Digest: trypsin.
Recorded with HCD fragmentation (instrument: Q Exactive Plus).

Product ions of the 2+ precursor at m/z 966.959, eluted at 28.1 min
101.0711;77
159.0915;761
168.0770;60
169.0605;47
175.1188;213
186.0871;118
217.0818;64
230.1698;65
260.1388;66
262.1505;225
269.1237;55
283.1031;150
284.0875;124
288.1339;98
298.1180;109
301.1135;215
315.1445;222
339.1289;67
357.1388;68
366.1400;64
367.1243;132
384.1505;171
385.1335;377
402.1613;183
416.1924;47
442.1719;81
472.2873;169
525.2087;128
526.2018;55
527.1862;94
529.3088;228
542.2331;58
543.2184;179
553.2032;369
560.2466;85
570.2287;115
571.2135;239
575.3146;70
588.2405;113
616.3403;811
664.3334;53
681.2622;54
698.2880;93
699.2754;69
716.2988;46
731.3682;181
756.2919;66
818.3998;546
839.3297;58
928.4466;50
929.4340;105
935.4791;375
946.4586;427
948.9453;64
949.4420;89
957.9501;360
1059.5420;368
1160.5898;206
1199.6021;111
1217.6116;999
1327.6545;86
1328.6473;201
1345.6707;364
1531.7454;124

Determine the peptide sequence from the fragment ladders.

With m/z 966.959 and charge 2+, the precursor has a neutral mass of 1931.903 Da.

y series read C-terminus first; origin at water plus a proton (19.018):
y1 175.1188: +156.1010 = R
y2 262.1505: +87.0317 = S
y4 472.2873: +210.1368 = possibly L/I + P
y5 529.3088: +57.0215 = G
y6 616.3403: +87.0315 = S
y7 731.3682: +115.0279 = D
y8 818.3998: +87.0316 = S
y9 946.4586: +128.0588 = Q
y10 1059.5420: +113.0834 = L/I
y11 1160.5898: +101.0478 = T
y12 1217.6116: +57.0218 = G
y13 1345.6707: +128.0591 = Q
y14 1531.7454: +186.0747 = W
Last y ion to MH+: 401.17 = a gap (residues unknown)

b series, N-terminal end first, starting from the mass of a proton (1.007):
b2 186.0871: +185.0798 = possibly A + N, or G + Q
b3 301.1135: +115.0264 = D
b4 402.1613: +101.0478 = T
b5 588.2405: +186.0792 = W
b6 716.2988: +128.0583 = Q

Combined: [185.0798]DTWQGTLQSDSG[210.1368]SR. These steps give only the mass of each gap. Read L as L or I.

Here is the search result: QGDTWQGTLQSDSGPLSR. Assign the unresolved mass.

QG weighs 185.080, for the gap of 185.0798.
PL weighs 210.137, for the gap of 210.1368.
Its calculated mass is 1931.897 Da, and the precursor gives 1931.903.

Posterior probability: 0.99
Marked peaks:
101.0711: a1
159.0915: immonium W
168.0770: b2-H2O
169.0605: b2-NH3
175.1188: y1
186.0871: b2
217.0818: int DT
260.1388: int TW-CO
262.1505: y2
283.1031: b3-H2O
284.0875: b3-NH3
288.1339: int TW
301.1135: b3
315.1445: int WQ
357.1388: int DSGP
384.1505: b4-H2O
385.1335: b4-NH3
402.1613: b4
416.1924: int TWQ
472.2873: y4
529.3088: y5
560.2466: a5
570.2287: b5-H2O
571.2135: b5-NH3
588.2405: b5
616.3403: y6
664.3334: y13-H2O^2
698.2880: b6-H2O
699.2754: b6-NH3
716.2988: b6
731.3682: y7
756.2919: b7-NH3
818.3998: y8
928.4466: y9-H2O
929.4340: y9-NH3
946.4586: y9
957.9501: precursor-H2O^2
1059.5420: y10
1160.5898: y11
1199.6021: y12-H2O
1217.6116: y12
1327.6545: y13-H2O
1328.6473: y13-NH3
1345.6707: y13
1531.7454: y14